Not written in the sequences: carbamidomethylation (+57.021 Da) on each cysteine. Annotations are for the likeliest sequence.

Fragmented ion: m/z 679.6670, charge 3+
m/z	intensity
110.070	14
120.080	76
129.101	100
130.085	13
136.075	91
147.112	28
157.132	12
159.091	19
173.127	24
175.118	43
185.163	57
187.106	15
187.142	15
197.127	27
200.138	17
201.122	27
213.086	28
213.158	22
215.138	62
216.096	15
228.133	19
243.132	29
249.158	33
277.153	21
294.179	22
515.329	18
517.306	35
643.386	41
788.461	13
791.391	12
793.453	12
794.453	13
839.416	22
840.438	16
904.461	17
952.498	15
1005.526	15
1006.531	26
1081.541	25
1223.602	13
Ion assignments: 175.118 = y1; 515.329 = y4; 643.386 = y6; 904.461 = y8; 243.132 = b2; 839.416 = b7-H2O; 215.138 = a2; 120.080 = immonium F
What it could be: {"EIELKDEFENM(ox)GAQLVR": "90%"}
Modifications: oxidation on M11
Elemental formula: C87H141N23O31S
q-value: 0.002
Measured neutral mass: 2035.979 Da

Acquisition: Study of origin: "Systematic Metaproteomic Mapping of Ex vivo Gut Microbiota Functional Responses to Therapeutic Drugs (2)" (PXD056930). Sample details: organism: human gut metagenome; material: feces (ex vivo cultured gut microbiota). The digestion used trypsin. Instrument used: Orbitrap Exploris 480. Fragmentation used: HCD.